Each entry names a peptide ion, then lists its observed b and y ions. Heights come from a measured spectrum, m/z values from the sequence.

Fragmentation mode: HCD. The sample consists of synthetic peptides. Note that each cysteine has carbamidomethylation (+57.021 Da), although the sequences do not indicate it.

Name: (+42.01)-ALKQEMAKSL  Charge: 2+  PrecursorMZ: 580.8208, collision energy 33
132.102 270 y1
219.134 1000 y2
227.139 160 b2
306.671 10 b5^2+
347.229 640 y3
355.234 150 b3
418.266 250 y4
467.755 370 y8^2+
471.758 30 b8^2+
483.293 290 b4
515.273 640 b9^2+
549.307 260 y5
612.335 540 b5
678.349 170 y6
743.376 220 b6
806.408 260 y7
814.413 310 b7
934.503 220 y8
942.508 160 b8
1029.540 10 b9
1047.587 50 y9

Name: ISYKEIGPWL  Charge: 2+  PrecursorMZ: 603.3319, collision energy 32
132.102 270 y1
201.123 380 b2
318.181 210 y2
415.234 270 y3
444.745 80 b8^2+
472.255 210 y4
585.340 110 y5
621.324 490 b5
734.408 220 b6
791.430 1000 b7
842.477 210 y7
888.483 140 b8
1005.540 360 y8
1074.562 200 b9
1092.572 560 y9

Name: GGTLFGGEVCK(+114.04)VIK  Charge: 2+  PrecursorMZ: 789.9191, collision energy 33
115.050 10 b2
147.113 100 y1
216.098 390 b3
260.197 80 y2
329.182 120 b4
359.265 50 y3
476.250 30 b5
523.787 20 y8^2+
552.298 40 y9^2+
601.403 90 y4
625.832 110 y10^2+
682.374 20 y11^2+
719.336 10 b8
732.898 20 y12^2+
761.434 220 y5
860.502 190 y6
989.545 100 y7
1046.566 240 y8
1103.588 1000 y9
1250.656 570 y10
1319.641 20 b12
1363.740 30 y11

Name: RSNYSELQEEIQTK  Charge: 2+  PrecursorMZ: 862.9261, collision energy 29
147.113 270 y1
248.160 860 y2
376.219 480 y3
425.706 110 b7^2+
489.303 390 y4
489.736 110 b8^2+
521.247 100 b4
554.257 310 b9^2+
608.279 70 b5
618.346 190 y5
618.778 330 b10^2+
675.320 90 b11^2+
737.321 400 b6
747.388 110 y6
789.873 120 b13^2+
850.405 390 b7
875.447 70 y7
978.464 420 b8
988.531 130 y8
1107.506 450 b9
1204.606 30 y10
1236.549 1000 b10
1349.633 660 b11
1477.692 430 b12
1578.740 120 b13

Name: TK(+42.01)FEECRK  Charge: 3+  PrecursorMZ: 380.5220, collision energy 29
147.113 40 y1
232.126 120 y3^2+
272.160 190 b2
296.647 50 y4^2+
303.214 50 y2
361.169 160 y5^2+
419.229 80 b3
434.703 1000 y6^2+
463.245 280 y3
519.755 510 y7^2+
548.271 10 b4
592.287 610 y4
721.330 600 y5
868.398 220 y6

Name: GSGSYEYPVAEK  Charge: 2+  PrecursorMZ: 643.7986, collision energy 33
145.061 270 b2
147.113 150 y1
202.082 30 b3
276.155 120 y2
289.114 120 b4
347.193 390 y3
446.261 60 y4
452.178 30 b5
499.745 40 y8^2+
543.314 1000 y5
581.220 10 b6
706.377 730 y6
744.284 20 b7
835.420 580 y7
998.483 390 y8
1085.515 80 y9
1142.536 100 y10

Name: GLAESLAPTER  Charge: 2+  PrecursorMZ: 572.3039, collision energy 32
171.113 460 b2
175.119 120 y1
242.150 310 b3
371.193 60 b4
458.225 50 b5
502.262 910 y4
571.309 30 b6
573.299 920 y5
642.346 10 b7
686.383 450 y6
773.415 1000 y7
902.458 500 y8
973.495 400 y9

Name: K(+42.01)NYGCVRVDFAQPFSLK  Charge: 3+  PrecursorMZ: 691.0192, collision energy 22
147.113 30 y1
285.156 240 b2
347.229 10 y3
448.219 100 b3
460.724 40 b7^2+
510.258 40 b8^2+
567.772 90 b9^2+
591.350 90 y5
641.306 40 b10^2+
654.359 80 y11^2+
676.824 40 b11^2+
703.893 50 y12^2+
719.409 30 y6
740.854 120 b12^2+
783.909 60 y13^2+
790.446 30 y7
812.419 500 y14^2+
893.951 1000 y15^2+
937.514 70 y8
950.972 300 y16^2+
962.972 10 b16^2+
1052.541 30 y9

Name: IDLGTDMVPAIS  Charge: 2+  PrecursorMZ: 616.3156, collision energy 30
106.050 210 y1
219.134 540 y2
229.118 270 b2
290.171 40 y3
342.202 80 b3
387.224 1000 y4
399.224 30 b4
486.292 120 y5
500.271 20 b5
615.298 100 b6
746.339 400 b7
845.407 900 b8
942.460 40 b9
1013.497 360 b10

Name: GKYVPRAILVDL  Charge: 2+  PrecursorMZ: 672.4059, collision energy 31
132.102 150 y1
186.124 810 b2
247.129 600 y2
346.197 60 y3
349.187 390 b3
443.269 140 b8^2+
448.255 400 b4
499.811 370 b9^2+
549.345 290 b10^2+
606.859 390 b11^2+
885.531 270 b8
896.556 1000 y8
995.625 380 y9
998.615 600 b9
1097.683 390 b10
1158.688 710 y10
1212.710 180 b11